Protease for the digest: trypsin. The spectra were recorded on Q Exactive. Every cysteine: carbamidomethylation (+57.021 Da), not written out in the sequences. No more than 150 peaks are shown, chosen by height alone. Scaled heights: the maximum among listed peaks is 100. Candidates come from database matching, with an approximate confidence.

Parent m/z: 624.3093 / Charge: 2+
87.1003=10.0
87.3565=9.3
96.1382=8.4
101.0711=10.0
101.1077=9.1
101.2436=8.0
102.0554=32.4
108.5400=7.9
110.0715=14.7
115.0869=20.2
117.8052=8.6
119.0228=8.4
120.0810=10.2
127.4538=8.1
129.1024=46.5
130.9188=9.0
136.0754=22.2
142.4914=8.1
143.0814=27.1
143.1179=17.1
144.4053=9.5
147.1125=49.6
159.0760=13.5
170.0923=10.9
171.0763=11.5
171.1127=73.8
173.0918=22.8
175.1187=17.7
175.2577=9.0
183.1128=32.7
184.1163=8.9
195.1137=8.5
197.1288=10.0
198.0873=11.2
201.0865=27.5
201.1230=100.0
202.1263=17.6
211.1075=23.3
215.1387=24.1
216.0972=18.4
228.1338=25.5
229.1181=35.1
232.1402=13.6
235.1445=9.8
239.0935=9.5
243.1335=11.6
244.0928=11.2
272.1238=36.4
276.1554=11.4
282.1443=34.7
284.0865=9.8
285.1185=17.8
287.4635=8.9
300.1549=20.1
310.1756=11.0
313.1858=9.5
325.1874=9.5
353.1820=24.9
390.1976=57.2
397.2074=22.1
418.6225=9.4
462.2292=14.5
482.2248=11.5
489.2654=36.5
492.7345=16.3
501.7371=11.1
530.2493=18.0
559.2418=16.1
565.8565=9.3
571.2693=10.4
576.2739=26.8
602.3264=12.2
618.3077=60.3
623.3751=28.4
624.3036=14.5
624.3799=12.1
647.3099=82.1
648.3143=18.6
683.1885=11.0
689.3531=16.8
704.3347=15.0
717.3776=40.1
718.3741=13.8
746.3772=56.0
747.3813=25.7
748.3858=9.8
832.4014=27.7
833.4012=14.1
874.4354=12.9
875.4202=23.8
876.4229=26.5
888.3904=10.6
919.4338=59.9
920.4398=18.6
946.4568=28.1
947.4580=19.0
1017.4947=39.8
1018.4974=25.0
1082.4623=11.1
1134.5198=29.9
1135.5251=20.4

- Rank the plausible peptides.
  IGGTSDVEVNEK (prob. 0.99)

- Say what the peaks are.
  101.1077 (immonium K), 102.0554 (immonium E), 129.1024 (y1-H2O), 143.1179 (a2), 147.1125 (y1), 171.1127 (b2), 198.0873 (int. GGT-H2O), 216.0972 (int. GGT), 228.1338 (b3), 276.1554 (y2), 390.1976 (y3), 489.2654 (y4), 501.7371 (y9-H2O++), 530.2493 (y10-H2O++), 618.3077 (y5), 624.3036 (p++), 717.3776 (y6), 832.4014 (y7), 833.4012 (y7 isotope), 919.4338 (y8), 920.4398 (y8 isotope), 1134.5198 (y11), 1135.5251 (y11 isotope)